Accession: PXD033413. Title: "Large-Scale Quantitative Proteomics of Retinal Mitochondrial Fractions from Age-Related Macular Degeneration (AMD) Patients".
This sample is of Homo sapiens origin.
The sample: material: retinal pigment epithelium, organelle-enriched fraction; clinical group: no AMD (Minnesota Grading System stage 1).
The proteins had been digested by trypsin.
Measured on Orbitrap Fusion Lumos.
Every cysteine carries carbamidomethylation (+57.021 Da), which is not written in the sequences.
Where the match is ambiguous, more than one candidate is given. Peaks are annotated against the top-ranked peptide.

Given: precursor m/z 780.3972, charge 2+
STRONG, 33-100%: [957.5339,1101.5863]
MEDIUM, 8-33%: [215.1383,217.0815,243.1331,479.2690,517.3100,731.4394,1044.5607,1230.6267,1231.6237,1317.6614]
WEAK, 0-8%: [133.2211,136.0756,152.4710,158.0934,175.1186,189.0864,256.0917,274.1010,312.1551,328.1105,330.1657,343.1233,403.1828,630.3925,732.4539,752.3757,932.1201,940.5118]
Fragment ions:
517.3100  y(4)
630.3925  y(5)
731.4394  y(6)
957.5339  y(8)
479.2690  y(8)++
1044.5607  y(9)
1101.5863  y(10)
1230.6267  y(11)
1317.6614  y(12)
243.1331  b(2)
330.1657  b(3)
940.5118  y(8)-NH3
312.1551  b(3)-H2O
215.1383  a(2)
189.0864  internal ES-CO
217.0815  internal ES
256.0917  internal SEG-H2O
274.1010  internal SEG
1231.6237  y(11) 13C
Likeliest peptide: LESEGSPETLTNLR[Methyl]
Assignment confidence: medium, 70%